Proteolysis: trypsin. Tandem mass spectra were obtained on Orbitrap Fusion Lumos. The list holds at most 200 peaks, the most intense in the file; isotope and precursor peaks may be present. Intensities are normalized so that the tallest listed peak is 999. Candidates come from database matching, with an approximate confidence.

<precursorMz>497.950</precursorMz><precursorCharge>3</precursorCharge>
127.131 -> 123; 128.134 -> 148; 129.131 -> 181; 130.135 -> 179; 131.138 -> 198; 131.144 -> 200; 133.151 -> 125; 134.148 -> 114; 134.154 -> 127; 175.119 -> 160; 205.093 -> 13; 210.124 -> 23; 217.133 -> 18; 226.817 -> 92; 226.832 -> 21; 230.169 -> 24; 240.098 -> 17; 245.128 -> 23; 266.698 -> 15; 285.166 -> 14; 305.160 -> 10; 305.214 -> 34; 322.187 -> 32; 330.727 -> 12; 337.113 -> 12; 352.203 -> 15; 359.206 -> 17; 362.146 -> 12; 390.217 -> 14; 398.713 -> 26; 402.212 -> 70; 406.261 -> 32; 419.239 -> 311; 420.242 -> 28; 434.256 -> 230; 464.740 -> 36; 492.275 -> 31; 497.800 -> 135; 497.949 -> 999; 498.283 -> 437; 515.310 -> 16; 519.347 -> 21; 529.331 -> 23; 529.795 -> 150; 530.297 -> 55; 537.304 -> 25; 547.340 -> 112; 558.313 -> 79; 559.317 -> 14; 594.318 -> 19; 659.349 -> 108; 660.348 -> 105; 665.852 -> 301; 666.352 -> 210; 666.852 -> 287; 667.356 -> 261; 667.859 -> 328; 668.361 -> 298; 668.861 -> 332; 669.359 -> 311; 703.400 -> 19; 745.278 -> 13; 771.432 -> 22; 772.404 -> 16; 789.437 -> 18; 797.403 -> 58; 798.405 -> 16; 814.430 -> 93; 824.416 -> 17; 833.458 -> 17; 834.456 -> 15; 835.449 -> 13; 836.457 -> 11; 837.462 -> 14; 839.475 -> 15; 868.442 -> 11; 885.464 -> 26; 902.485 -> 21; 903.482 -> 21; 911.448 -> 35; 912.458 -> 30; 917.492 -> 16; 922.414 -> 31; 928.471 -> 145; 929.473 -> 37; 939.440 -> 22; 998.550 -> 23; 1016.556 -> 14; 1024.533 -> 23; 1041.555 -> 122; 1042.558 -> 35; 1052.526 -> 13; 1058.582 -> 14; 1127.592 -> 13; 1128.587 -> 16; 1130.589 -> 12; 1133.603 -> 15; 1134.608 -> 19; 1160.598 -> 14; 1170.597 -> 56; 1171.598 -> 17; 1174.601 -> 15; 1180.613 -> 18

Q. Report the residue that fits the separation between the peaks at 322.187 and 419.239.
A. The residue matching the gap of 97.052 is proline (P), residue mass 97.053.

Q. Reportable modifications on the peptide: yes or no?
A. Yes, this peptide has a TMTpro tag on the N-terminus.

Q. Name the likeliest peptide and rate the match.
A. [TMTpro]-ELNQQRPFR
Probability: 99%
Could also be: none

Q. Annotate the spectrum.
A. 175.119 y1+, 322.187 y2+, 419.239 y3+, 210.124 y3++, 703.400 y5+, 352.203 y5++, 1058.582 y8+, 529.795 y8++, 434.256 b1+, 547.340 b2+, 789.437 b4+, 917.492 b5+, 537.304 b6++, 305.160 y2-NH3+, 402.212 y3-NH3+, 558.313 y4-NH3+, 814.430 y6-NH3+, 928.471 y7-NH3+, 464.740 y7-NH3++, 1041.555 y8-NH3+, 529.331 b2-H2O+, 771.432 b4-H2O+, 406.261 a1+, 519.347 a2+, 492.275 precursor-NH3+++, 497.949 precursor+++, 217.133 internal PF-CO, 245.128 internal PF, 285.166 internal QR, 305.214 whole tag, 127.131 reporter ion, 128.134 reporter ion, 129.131 reporter ion, 130.135 reporter ion, 131.138 reporter ion, 131.144 reporter ion, 133.151 reporter ion, 134.148 reporter ion, 134.154 reporter ion, 420.242 y3+ isotope, 498.283 precursor+++ isotope, 530.297 y8++ isotope, 559.317 y4-NH3+ isotope, 929.473 y7-NH3+ isotope, 1042.558 y8-NH3+ isotope

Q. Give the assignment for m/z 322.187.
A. The ion y2+ accounts for m/z 322.187: the last 2 residues (FR), charge 1+.

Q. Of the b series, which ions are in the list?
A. b1, b2, b4, b5 and b6.